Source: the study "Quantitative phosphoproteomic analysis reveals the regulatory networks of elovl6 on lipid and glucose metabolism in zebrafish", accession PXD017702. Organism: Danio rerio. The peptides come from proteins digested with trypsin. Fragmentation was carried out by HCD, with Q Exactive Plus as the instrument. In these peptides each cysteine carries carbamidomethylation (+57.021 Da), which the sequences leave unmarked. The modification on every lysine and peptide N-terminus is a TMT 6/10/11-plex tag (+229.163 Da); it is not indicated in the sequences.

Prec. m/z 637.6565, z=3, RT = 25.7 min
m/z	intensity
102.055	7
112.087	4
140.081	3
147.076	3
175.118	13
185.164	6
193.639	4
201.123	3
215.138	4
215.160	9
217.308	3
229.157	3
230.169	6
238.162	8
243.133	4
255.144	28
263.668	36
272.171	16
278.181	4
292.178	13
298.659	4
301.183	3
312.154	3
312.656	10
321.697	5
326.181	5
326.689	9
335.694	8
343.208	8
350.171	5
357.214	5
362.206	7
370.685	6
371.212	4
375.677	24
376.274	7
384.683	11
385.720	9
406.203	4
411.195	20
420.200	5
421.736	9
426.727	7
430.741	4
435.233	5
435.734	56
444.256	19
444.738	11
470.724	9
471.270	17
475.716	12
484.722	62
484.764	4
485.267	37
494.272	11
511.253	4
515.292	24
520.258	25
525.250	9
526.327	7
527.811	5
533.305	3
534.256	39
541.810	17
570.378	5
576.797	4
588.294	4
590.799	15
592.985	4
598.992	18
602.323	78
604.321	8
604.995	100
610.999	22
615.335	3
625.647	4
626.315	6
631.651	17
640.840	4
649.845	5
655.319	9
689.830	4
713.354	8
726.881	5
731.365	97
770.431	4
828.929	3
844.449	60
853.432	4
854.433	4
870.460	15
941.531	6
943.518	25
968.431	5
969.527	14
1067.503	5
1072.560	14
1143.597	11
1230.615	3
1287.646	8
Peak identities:
m/z 175.118: y1 +R
m/z 272.171: y2 +P
m/z 343.208: y3 +A
m/z 444.256: y4 +T
m/z 515.292: y5 +A
m/z 602.323: y6 +S
m/z 731.365: y7 +E
m/z 844.449: y8 +I
m/z 943.518: y9 +V
m/z 1072.560: y10 +E
m/z 1143.597: y11 +A
m/z 1287.646: y13 +GS
m/z 193.639: b1++ +R
m/z 229.157: b2++ +A
m/z 312.656: b3++ +S[+79.9663]
m/z 384.683: b5++ +GS
m/z 420.200: b6++ +A
m/z 968.431: b7 +E
m/z 484.722: b7++
m/z 1067.503: b8 +V
m/z 534.256: b8++
m/z 590.799: b9++ +I
m/z 655.319: b10++ +E
m/z 255.144: y2-NH3
m/z 326.181: y3-NH3
m/z 713.354: y7-H2O
m/z 526.327: b3-H3PO4
m/z 263.668: b3-H3PO4++
m/z 292.178: b4-H3PO4++
m/z 335.694: b5-H3PO4++
m/z 375.677: b5-H2O++
m/z 371.212: b6-H3PO4++
m/z 411.195: b6-H2O++
m/z 870.460: b7-H3PO4
m/z 435.734: b7-H3PO4++
m/z 475.716: b7-H2O++
m/z 969.527: b8-H3PO4
m/z 485.267: b8-H3PO4++
m/z 525.250: b8-H2O++
m/z 541.810: b9-H3PO4++
m/z 649.845: b11-H3PO4++
m/z 689.830: b11-H2O++
m/z 604.995: prec-H3PO4+++
m/z 631.651: prec-H2O+++
m/z 215.138: internal-IE-CO
m/z 243.133: internal-IE
m/z 102.055: immonium E
m/z 112.087: immonium R-NH3
m/z 230.169: cleaved tag
Top hit: RAS[+79.9663]GSAEVIESATAPR
Posterior probability: 0.99
Elemental formula: C73[13C]4H133N23[15N]O30P | Monoisotopic mass: 1909.9462 Da | Precursor mass error: +0.8 ppm | Explained intensity: 75% | Bond coverage: 14 of 15 | Protein: Lysine-specific demethylase (kdm3b, A0A8M2BKX2) | Position in protein: 1406-1421 | Taxon: Danio rerio